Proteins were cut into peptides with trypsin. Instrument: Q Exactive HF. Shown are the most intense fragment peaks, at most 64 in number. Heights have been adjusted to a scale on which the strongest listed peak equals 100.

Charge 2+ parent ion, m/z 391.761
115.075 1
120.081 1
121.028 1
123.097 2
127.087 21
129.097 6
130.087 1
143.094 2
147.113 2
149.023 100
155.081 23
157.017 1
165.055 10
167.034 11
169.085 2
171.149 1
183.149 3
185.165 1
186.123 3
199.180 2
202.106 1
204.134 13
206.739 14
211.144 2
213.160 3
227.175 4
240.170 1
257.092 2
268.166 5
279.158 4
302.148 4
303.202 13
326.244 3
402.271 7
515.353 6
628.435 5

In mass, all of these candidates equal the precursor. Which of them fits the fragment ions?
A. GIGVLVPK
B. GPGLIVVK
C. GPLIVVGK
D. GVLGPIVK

Answer: C
The b and y ions that match come to 1 for A, 3 for B, 8 for C and 1 for D.

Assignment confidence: 99%
Annotation: b2 = 155.08, a2 = 127.09, y3 = 303.20, y2 = 204.13, y4 = 402.27, y5 = 515.35, y6 = 628.44, b3 = 268.17, y2-H2O = 186.12, internal LIV = 326.24, y1 = 147.11, a3 = 240.17, y1-NH3 = 130.09